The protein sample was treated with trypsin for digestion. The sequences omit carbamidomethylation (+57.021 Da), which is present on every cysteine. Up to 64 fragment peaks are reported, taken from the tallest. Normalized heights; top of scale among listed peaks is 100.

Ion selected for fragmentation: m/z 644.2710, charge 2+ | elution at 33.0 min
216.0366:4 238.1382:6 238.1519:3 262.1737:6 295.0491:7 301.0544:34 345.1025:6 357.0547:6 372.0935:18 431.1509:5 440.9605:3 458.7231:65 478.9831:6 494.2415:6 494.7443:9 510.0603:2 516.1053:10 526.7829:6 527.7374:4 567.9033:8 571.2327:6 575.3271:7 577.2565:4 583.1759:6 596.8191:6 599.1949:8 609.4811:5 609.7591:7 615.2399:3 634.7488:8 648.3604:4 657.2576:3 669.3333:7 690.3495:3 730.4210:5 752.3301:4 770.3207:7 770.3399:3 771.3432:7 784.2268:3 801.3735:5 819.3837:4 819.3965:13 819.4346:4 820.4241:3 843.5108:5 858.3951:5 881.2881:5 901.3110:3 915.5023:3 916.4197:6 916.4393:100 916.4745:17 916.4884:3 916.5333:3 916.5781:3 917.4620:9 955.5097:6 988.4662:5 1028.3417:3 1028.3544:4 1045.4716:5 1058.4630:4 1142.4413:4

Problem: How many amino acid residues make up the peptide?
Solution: It has 10 residues.

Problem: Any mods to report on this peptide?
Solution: Yes, specifically phosphorylation on Y1.

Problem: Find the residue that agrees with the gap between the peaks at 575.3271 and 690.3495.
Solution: gap=115.0224; residue=aspartate (D); residue mass=115.0269

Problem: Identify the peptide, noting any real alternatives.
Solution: Y[Phospho]GAPEDWELK
How sure: secure

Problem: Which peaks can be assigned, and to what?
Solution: b2 = 301.0544 | b3 = 372.0935 | y7^2+ = 458.7231 | y8^2+ = 494.2415 | y4 = 575.3271 | y5 = 690.3495 | y6-H2O = 801.3735 | y6 = 819.3837 | b7-H2O = 881.2881 | y7 = 916.4393 | b8 = 1028.3417

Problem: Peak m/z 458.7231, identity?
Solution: For m/z 458.7231, the assignment is y7^2+: the last 7 residues (PEDWELK), charge 2+.

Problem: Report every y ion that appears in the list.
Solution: y4, y5, y6, y7 and y8.